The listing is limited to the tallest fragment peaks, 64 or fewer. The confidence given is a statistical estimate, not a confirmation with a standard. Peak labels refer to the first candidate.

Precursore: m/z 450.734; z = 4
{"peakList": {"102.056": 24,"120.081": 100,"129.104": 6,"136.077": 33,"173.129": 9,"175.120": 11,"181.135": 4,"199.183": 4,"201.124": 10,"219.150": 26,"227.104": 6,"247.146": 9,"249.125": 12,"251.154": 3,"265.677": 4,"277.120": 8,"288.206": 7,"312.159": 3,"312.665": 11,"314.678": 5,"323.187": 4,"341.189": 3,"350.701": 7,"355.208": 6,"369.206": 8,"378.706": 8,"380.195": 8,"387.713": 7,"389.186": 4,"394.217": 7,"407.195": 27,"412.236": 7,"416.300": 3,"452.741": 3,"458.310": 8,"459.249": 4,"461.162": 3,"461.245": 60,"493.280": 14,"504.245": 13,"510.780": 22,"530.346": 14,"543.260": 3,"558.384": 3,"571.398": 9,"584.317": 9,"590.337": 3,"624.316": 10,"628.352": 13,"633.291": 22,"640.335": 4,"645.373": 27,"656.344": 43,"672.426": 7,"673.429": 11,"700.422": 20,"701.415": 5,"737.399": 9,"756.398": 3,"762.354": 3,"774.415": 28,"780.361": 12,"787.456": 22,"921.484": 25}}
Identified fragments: 175.120 y1, 288.206 y2, 416.300 y3, 530.346 y4, 265.677 y4++, 645.373 y5, 323.187 y5++, 774.415 y6, 387.713 y6++, 921.484 y7, 461.245 y7++, 510.780 y8++, 584.317 y9++, 407.195 b3, 504.245 b4, 633.291 b5, 780.361 b6, 628.352 y5-NH3, 314.678 y5-NH3++, 756.398 y6-H2O, 378.706 y6-H2O++, 227.104 b2-NH3, 389.186 b3-H2O, 762.354 b6-H2O, 219.150 int. FV-CO, 247.146 int. FV, 249.125 int. EF-CO, 277.120 int. EF, 394.217 int. FVF, 102.056 imm(E), 120.081 imm(F), 136.077 imm(Y)
Proposed peptide: KDYPEFVFEDNKIR
Confidence: 0.99
Elemental formula: C83H122N20O25 | Matched intensity: 67% | Bonds covered: 11 of 13 | From protein: Small ribosomal subunit protein uS3 (rpsC, A0A4P6HMI5) | Residues the ladder does not order: K1-Y3

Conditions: Recorded for this sample: material: cells; genotype: wild type; treatment: electron donor: ethanol; dose: 20 mM; medium: sulfate basal medium with cobalt and vitamin B12; time: mid-exponential phase. Protease: trypsin. MS/MS on Orbitrap Exploris 480, fragmentation by HCD.